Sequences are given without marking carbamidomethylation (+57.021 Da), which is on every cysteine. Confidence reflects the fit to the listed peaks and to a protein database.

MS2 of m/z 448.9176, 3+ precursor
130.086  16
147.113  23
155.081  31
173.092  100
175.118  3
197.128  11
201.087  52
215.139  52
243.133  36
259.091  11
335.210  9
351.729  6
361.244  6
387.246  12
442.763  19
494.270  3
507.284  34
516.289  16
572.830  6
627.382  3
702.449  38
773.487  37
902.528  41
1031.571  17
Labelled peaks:
147.113: y1
361.244: y3
702.449: y7
351.729: y7^2
773.487: y8
387.246: y8^2
902.528: y9
1031.571: y10
516.289: y10^2
572.830: y11^2
201.087: b2
130.086: y1-NH3
442.763: y9-H2O^2
507.284: y10-H2O^2
173.092: a2
197.128: int. TL-H2O
215.139: int. TL
243.133: int. EI
259.091: int. EE
Likeliest peptide: AEIEEAGGKVTLK
Chance of being right: 0.99
PTMs: none; Molecular formula: C58H101N15O21; Theoretical neutral mass: 1343.7296 Da; Precursor mass error: +1.0 ppm; Cleavages seen: 7 of 12; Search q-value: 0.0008; Neutral mass: 1343.731 Da; Residues whose order the peaks leave open: A1-E2, G7-V10, T11-L12

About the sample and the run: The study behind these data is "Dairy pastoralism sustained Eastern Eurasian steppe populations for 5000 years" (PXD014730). The peptides come from proteins digested with trypsin. MS/MS acquired on Q Exactive.